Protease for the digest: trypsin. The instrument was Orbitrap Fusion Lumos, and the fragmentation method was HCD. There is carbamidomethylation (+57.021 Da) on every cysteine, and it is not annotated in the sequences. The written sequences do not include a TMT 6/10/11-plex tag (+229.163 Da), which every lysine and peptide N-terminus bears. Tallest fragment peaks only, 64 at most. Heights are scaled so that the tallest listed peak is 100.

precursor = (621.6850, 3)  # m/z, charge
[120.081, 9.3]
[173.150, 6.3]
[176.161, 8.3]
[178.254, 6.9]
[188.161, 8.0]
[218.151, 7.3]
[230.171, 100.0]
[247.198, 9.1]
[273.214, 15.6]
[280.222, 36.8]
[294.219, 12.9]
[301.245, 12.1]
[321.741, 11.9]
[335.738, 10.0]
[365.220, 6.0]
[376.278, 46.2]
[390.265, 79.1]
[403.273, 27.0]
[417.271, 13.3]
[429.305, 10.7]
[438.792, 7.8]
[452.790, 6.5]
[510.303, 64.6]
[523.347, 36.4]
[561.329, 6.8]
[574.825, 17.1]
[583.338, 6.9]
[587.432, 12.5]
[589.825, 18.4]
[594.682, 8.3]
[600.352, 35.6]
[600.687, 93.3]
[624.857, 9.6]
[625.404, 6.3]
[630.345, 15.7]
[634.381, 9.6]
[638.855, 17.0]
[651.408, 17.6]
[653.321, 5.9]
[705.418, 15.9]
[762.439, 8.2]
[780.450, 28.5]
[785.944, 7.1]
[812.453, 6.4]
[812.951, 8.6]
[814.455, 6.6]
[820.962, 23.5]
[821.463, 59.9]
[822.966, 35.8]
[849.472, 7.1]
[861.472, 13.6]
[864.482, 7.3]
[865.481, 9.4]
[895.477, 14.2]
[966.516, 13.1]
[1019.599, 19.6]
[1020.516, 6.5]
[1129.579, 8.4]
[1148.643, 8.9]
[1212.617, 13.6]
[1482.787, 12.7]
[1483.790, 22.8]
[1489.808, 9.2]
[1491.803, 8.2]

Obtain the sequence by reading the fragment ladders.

The 3+ precursor at m/z 621.6850 corresponds to a neutral mass of 1862.033 Da.

For the y series, read from the C-terminus and start from water plus a proton (19.018):
y1 376.278: +357.260 = K(+229.16)
y2 523.347: +147.069 = F
y3 651.408: +128.061 = Q
y4 780.450: +129.042 = E
y5 895.477: +115.027 = D
y6 966.516: +71.039 = A
y7 1129.579: +163.063 = Y
Step from the last y ion to MH+: 733.46 = perhaps K(+229.16) + M(+15.99), after taking off the terminal +229.16 (order unknown)

From these steps alone: [gap 733.46]YADEQFK.

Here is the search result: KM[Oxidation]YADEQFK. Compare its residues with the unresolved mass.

[TMT6plex]-K[TMT6plex]M[Oxidation] accounts for the 733.46 gap (calc. 733.456).
The whole peptide comes to 1862.022 Da, against 1862.033 measured.

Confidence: near certain
Matched peaks: 376.28 is y1 +K, 523.35 is y2 +F, 651.41 is y3 +Q, 780.45 is y4 +E, 895.48 is y5 +D, 966.52 is y6 +A, 1129.58 is y7 +Y, 587.43 is b1 +K, 294.22 is b1^2+, 634.38 is y3-17, 762.44 is y4-18, 1212.62 is y8-64, 1019.60 is b5-64, 1148.64 is b6-64, 600.35 is p-64^3+, 120.08 is Imm-F, 230.17 is cleaved tag